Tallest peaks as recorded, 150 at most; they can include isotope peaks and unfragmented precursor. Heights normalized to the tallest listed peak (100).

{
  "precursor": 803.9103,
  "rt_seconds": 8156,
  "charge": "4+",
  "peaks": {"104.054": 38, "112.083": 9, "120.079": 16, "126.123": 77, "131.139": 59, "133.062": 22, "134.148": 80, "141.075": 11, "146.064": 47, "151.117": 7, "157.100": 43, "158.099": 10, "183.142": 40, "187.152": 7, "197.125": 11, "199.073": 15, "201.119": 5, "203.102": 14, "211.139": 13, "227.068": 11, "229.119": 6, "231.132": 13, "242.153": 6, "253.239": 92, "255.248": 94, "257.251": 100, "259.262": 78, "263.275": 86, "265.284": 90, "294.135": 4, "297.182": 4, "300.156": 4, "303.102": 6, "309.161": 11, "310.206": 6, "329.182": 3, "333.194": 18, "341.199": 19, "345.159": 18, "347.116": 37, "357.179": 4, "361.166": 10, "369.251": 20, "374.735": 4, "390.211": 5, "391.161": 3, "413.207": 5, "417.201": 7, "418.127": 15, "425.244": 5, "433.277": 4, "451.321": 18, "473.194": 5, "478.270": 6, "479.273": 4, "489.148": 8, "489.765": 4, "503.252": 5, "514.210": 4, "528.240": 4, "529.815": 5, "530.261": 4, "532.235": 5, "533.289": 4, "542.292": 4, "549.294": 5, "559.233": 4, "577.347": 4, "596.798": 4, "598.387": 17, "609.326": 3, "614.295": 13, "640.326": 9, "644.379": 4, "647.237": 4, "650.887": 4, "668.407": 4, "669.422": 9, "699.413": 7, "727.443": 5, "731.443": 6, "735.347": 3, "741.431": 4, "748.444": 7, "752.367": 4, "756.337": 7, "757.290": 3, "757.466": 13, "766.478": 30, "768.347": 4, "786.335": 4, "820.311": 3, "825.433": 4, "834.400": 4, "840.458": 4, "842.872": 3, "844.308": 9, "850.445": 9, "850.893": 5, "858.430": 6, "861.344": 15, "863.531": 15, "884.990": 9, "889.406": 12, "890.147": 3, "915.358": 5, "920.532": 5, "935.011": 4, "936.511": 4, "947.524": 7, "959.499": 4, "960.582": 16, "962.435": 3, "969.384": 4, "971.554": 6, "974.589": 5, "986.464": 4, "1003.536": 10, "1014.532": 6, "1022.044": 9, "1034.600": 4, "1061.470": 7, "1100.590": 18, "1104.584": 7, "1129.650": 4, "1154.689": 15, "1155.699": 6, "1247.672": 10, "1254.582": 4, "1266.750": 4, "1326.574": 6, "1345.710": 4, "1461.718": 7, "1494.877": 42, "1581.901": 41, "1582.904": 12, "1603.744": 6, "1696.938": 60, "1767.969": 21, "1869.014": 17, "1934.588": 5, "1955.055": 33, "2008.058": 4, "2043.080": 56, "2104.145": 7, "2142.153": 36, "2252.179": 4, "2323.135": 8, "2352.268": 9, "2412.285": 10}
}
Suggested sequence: [+42.0106]-MEDLDQSPLVSSTADSPSRPPPPPAFK[+304.2071]
P(correct): 99%
Mods: acetylation on the N-terminus and a TMTpro tag on K27; Formula: C135[13C]7H223N33[15N]2O47S; Theoretical neutral mass: 3211.6032 Da; Mass error: +2.8 ppm; Cleavages seen: 18 of 26; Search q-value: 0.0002; Source protein: Reticulon (Rtn4, A0A9J7J7W4); Organism: Cricetulus griseus; Precursor neutral mass: 3211.612 Da; Order not shown by the fragments: M1-E2, L4-S7, P8-L9, S18-R19
Ions assigned: 451.321 = y1+ | 598.387 = y2+ | 669.422 = y3+ | 766.478 = y4+ | 863.531 = y5+ | 960.582 = y6+ | 1154.689 = y8+ | 699.413 = y10++ | 1494.877 = y11+ | 1581.901 = y12+ | 1696.938 = y13+ | 1767.969 = y14+ | 1869.014 = y15+ | 935.011 = y15++ | 2043.080 = y17+ | 1022.044 = y17++ | 2142.153 = y18+ | 2352.268 = y20+ | 303.102 = b2+ | 418.127 = b3+ | 840.458 = y13-NH3++ | 844.308 = b7-NH3+ | 1326.574 = b12-H2O+ | 146.064 = a1+ | 357.179 = int. LDQ | 104.054 = imm M | 120.079 = imm F | 126.123 = reporter | 131.139 = reporter | 134.148 = reporter | 1155.699 = y8+ isotope | 1582.904 = y12+ isotope

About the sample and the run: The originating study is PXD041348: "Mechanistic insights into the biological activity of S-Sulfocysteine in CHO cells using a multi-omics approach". Organism(s): Cricetulus griseus. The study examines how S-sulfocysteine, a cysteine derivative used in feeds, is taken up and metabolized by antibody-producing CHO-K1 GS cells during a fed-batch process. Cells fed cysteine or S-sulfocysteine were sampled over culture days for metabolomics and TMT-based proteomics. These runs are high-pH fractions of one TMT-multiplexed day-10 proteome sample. The sample: run type: fraction series; strain: CHO-K1 GS; material: cells; extract: tryptic peptides, high pH reversed-phase fraction; fraction: fraction 2. Proteolysis: trypsin. Spectra from timsTOF Pro.